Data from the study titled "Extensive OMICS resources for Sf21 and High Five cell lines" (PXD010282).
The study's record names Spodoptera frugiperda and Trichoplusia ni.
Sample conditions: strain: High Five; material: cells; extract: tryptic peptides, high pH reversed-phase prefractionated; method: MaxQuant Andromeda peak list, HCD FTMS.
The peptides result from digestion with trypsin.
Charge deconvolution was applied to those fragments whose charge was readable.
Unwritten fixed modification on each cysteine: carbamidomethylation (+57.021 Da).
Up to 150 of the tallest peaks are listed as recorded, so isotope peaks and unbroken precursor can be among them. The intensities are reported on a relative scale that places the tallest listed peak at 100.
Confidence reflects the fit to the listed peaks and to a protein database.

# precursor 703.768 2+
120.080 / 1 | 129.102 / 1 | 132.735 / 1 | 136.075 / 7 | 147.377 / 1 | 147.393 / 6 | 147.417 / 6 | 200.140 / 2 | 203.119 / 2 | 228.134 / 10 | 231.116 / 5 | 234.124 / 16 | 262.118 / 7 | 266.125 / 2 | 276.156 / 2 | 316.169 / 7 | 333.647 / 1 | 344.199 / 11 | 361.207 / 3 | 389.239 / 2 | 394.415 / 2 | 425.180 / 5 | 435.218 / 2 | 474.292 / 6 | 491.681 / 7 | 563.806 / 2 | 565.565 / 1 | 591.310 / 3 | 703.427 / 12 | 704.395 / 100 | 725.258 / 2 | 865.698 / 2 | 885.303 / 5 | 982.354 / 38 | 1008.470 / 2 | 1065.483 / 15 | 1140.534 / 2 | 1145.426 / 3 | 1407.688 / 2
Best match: NFYPCNCCSGK (0.90)
Elemental formula: C57H83N17O19S3 | Intensity explained: 30% | Bond coverage: 4 of 10 | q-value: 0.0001
Peak identities: 982.354 = y8 | 234.124 = a2 | 491.681 = y8²⁺ | 136.075 = imm Y | 262.118 = b2 | 425.180 = b3 | 885.303 = y7 | 1145.426 = y9 | 725.258 = y6 | 120.080 = imm F | 129.102 = y1-H2O